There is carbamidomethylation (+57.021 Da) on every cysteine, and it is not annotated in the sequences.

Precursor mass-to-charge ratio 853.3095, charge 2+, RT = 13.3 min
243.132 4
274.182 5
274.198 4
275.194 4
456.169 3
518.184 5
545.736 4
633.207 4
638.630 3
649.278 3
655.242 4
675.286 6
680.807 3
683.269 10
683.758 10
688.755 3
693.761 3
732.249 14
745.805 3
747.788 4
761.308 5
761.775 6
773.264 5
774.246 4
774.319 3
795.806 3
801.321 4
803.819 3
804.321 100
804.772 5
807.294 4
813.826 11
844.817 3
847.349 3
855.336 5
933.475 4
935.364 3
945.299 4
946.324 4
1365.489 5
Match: IECDDKGDGS[Phospho]CDVR
ID confidence: almost certain
Alternatives: -
Modifications: phosphorylation on S10 | Chemical formula: C61H101N20O31PS2 | Explained intensity: 64% | Bonds covered: 6 of 13 | Measured neutral mass: 1704.604 Da | Order taken from the database: I1-E2, C3-D4, G7-D8, G9-D12, V13-R14
Fragment matches: 274.182 y2 +VR, 773.264 y6, 945.299 y8 +GD, 732.249 y12^2, 243.132 b2 +IE, 518.184 b4 +CD, 633.207 b5 +D, 761.308 b6 +K, 675.286 y6-H3PO4, 847.349 y8-H3PO4, 545.736 y10-H3PO4^2, 1365.489 y12-H3PO4, 683.269 y12-H3PO4^2, 747.788 y13-H3PO4^2, 801.321 b7-NH3, 804.321 precursor-H3PO4^2

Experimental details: The specimen is from Homo sapiens. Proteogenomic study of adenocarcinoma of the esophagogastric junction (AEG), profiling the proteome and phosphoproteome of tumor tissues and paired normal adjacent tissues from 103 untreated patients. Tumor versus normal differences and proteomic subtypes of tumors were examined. Digest: trypsin. Instrument used: autoflex.